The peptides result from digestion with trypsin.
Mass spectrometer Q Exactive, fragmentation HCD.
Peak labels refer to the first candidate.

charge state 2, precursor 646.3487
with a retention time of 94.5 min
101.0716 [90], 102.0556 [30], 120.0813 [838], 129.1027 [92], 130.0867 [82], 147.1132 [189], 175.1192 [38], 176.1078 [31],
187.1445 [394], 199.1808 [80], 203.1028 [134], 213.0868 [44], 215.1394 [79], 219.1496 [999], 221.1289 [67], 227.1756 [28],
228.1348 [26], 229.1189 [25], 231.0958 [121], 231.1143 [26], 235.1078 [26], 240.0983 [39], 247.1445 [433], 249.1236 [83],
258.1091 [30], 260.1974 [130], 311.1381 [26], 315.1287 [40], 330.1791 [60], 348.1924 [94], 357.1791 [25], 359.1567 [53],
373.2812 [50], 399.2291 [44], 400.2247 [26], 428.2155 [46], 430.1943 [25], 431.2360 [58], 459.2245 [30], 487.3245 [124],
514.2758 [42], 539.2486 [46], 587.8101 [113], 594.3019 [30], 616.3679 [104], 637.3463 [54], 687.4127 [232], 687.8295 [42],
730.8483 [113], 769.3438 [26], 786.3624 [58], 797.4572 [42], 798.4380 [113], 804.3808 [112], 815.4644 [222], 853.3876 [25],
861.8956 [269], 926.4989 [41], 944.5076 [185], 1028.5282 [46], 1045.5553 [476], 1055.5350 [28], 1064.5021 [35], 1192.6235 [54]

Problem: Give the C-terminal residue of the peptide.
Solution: K (lysine).

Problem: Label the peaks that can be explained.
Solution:
101.0716,imm. Q
102.0556,imm. E
120.0813,imm. F
129.1027,y1-H2O
130.0867,y1-NH3
147.1132,y1
199.1808,int LL-CO
203.1028,int TE-CO
213.0868,int TE-H2O
219.1496,a2
221.1289,int FT-CO
227.1756,int LL
228.1348,int NL
231.0958,int TE
231.1143,int FT-H2O
240.0983,int EQ-H2O
247.1445,b2
249.1236,int FT
258.1091,int EQ
260.1974,y2
315.1287,int AEN
330.1791,b3-H2O
348.1924,b3
357.1791,int ENL
359.1567,int TEQ
373.2812,y3
399.2291,y7-H2O²⁺
428.2155,int AENL
430.1943,int TEQA
459.2245,b4-H2O
487.3245,y4
514.2758,y9-H2O²⁺
587.8101,y10-H2O²⁺
616.3679,y5
637.3463,precursor-H2O²⁺
797.4572,y7-H2O
798.4380,y7-NH3
815.4644,y7
926.4989,y8-H2O
944.5076,y8
1028.5282,y9-NH3
1045.5553,y9
1192.6235,y10

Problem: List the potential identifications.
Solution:
#1 VFTEQAENLLK: confident